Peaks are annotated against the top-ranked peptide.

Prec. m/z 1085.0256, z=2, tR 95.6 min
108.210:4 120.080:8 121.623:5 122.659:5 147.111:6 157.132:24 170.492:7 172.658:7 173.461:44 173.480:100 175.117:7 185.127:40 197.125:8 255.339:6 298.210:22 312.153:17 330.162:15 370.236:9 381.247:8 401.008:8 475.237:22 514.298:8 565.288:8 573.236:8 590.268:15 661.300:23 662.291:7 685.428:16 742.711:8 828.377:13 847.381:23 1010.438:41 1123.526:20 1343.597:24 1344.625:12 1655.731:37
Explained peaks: y1 = 175.117, y3 = 475.237, y4 = 590.268, y5 = 661.300, y6 = 847.381, y7 = 1010.438, y8 = 1123.526, y10 = 1343.597, y13 = 1655.731, y13^2+ = 828.377, b2 = 185.127, b3 = 298.210, y4-17 = 573.236, b4-18 = 381.247, a2 = 157.132, int(LTD-18) = 312.153, int(LTD) = 330.162
Likeliest peptide: AILTDPTNGYIYWADWNR, probability 99%
Modifications: none | Formula: C101H141N25O29 | Precursor error: +1.8 ppm | Matched intensity: 57% | Order not fixed by the main ion series: A1-I2, T4-D5, P6-N8, G9-Y10, W16-N17

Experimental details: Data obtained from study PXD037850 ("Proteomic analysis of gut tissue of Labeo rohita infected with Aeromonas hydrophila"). The sample under study is from Labeo rohita. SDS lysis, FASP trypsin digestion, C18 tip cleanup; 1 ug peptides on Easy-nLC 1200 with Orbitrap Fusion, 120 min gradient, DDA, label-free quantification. Recorded for this sample: material: intestine tissue; treatment: vehicle (PBS injection); time: 48 hours post infection. The digest was prepared with trypsin. Peptides were fragmented with HCD and the spectra were recorded on Orbitrap Fusion.